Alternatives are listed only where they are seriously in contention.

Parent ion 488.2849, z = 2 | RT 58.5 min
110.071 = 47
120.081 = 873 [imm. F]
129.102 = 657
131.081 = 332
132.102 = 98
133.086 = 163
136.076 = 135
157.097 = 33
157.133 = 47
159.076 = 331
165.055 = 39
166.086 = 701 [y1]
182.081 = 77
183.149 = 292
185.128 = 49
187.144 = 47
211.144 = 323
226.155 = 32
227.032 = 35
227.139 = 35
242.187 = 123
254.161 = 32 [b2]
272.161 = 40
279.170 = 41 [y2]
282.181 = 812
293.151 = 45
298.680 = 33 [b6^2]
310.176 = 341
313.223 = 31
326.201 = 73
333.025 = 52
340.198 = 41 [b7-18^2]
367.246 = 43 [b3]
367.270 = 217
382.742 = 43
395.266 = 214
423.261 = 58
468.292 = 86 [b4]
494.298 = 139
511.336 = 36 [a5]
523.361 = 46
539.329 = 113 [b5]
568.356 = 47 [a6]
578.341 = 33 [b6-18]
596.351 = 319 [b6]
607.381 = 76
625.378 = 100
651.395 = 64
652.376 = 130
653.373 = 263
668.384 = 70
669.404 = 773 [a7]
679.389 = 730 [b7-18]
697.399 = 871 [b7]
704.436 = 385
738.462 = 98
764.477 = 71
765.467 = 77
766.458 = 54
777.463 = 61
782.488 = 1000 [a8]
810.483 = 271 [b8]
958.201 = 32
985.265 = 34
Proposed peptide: RPLTAGTLF
Match confidence: 99%
Mods: none
Mass error: +0.3 ppm
Backbone bonds with an ion: 7 of 8
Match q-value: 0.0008
Organism: Homo sapiens
Neutral mass: 974.555 Da
Probably co-isolated: SALPLAIKY, 2+, precursor 488.30. Ions: 159.08: b2 | 182.08: y1 | 272.16: b3 | 310.18: y2 | 423.26: y3 | 494.30: y4 | 607.38: y5 | 704.44: y6

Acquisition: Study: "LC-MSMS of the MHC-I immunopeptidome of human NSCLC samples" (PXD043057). The sample was obtained from Homo sapiens. Experimental condition: material: lung tumor tissue; clinical group: non-small cell lung carcinoma; extract: MHC class I immunoprecipitation (W6/32), eluted peptides. No enzymatic digestion preceded the measurement of these peptides. MS instrument: orbitrap.